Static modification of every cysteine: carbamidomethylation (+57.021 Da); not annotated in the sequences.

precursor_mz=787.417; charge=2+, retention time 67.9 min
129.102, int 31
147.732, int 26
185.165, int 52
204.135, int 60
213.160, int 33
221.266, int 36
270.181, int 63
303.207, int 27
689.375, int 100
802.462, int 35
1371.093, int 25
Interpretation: VLGMENQIGSLEVGK - 0.90
Mods: none | Calculated monoisotopic mass: 1572.8181 Da | Backbone bonds with an ion: 6 of 14 | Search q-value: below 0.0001 | From protein: Amidohydrolase family protein (SP_1356, A0A0H2UQG0) | Position in protein: 350-364 | Order taken from the database: V1-L2, M4-Q7, G9-E12, G14-K15
Peak annotations:
ion	m/z
y2	204.135
y3	303.207
y7	689.375
y8	802.462
b2	213.160
b3	270.181
y1-H2O	129.102
a2	185.165

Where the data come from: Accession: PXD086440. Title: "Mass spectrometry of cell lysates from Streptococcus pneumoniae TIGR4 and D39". The study's record names Streptococcus pneumoniae TIGR4 and Streptococcus pneumoniae D39. Cleaved with trypsin. Spectra from Q Exactive HF.